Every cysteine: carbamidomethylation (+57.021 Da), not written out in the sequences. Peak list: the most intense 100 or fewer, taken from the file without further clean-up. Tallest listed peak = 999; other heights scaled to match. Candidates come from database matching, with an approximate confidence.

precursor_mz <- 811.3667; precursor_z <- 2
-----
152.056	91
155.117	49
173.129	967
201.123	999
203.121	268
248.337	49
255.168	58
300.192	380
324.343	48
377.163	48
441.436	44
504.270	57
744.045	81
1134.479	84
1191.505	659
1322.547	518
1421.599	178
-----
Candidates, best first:
1. TVVMGGDEEAEEEVK (prob. 0.90)
Elemental formula: C66H108N16O29S
Protein: AT-rich interactive domain-containing protein arid-1 (arid-1, A0A0K3AXH1)
Position in protein: 1140-1154
Neutral mass: 1620.719 Da
Stretches of unproven order: T1-V2, G6-E11, E12-K15
Annotated peaks: 201.123 [b2]; 173.129 [a2]; 1191.505 [y11]; 1322.547 [y12]; 300.192 [b3]; 1421.599 [y13]; 1134.479 [y10]; 504.270 [y4]

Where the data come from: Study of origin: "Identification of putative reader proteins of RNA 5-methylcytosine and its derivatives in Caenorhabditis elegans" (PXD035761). The specimen is from Caenorhabditis elegans. Experimental condition: material: whole worm lysate, RNA bait pulldown; time: gravid adult; medium: NGM plates with E. coli HB101. The protease here was trypsin. The experiment used Q Exactive as its mass spectrometer. Fragments with a clear isotope pattern were recalculated as singly charged ions.